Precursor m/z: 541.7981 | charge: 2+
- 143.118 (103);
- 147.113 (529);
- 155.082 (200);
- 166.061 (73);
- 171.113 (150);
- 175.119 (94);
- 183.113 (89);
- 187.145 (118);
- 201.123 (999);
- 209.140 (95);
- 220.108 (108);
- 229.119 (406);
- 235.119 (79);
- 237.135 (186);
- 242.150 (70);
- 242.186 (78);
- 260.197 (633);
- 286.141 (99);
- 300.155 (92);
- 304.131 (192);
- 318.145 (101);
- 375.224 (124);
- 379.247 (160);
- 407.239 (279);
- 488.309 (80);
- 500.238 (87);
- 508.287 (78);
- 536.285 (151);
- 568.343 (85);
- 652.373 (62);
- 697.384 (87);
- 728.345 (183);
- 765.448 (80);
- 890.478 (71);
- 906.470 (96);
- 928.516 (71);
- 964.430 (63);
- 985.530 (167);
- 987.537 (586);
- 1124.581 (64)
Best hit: PGYLQTYIK
Conf.: 0.99
PTMs: none
Chemical formula: C52H79N11O14
Precursor error: +0.8 ppm
Matched intensity: 27%
Neutral mass: 1081.582 Da
Residues the ladder does not order: Q5-Y7
Assigned peaks:
- 143.118 (103) <unassigned>;
- 147.113 (529) <y1>;
- 155.082 (200) <b2>;
- 166.061 (73) <unassigned>;
- 171.113 (150) <unassigned>;
- 175.119 (94) <unassigned>;
- 183.113 (89) <unassigned>;
- 187.145 (118) <unassigned>;
- 201.123 (999) <unassigned>;
- 209.140 (95) <unassigned>;
- 220.108 (108) <unassigned>;
- 229.119 (406) <unassigned>;
- 235.119 (79) <unassigned>;
- 237.135 (186) <unassigned>;
- 242.150 (70) <unassigned>;
- 242.186 (78) <y2-H2O>;
- 260.197 (633) <y2>;
- 286.141 (99) <unassigned>;
- 300.155 (92) <unassigned>;
- 304.131 (192) <unassigned>;
- 318.145 (101) <b3>;
- 375.224 (124) <unassigned>;
- 379.247 (160) <unassigned>;
- 407.239 (279) <unassigned>;
- 488.309 (80) <unassigned>;
- 500.238 (87) <unassigned>;
- 508.287 (78) <unassigned>;
- 536.285 (151) <unassigned>;
- 568.343 (85) <unassigned>;
- 652.373 (62) <y5>;
- 697.384 (87) <unassigned>;
- 728.345 (183) <unassigned>;
- 765.448 (80) <y6>;
- 890.478 (71) <unassigned>;
- 906.470 (96) <unassigned>;
- 928.516 (71) <y7>;
- 964.430 (63) <unassigned>;
- 985.530 (167) <y8>;
- 987.537 (586) <unassigned>;
- 1124.581 (64) <unassigned>

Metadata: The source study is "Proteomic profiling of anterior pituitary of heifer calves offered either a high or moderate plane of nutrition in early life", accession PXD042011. Sample species: Bos taurus. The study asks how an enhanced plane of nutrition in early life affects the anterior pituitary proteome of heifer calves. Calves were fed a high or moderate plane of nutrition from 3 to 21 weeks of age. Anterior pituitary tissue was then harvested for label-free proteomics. Recorded for this sample: material: anterior pituitary; time: 21 weeks of age. Proteolytic enzyme: trypsin. Spectra from Q Exactive HF, fragmentation method HCD.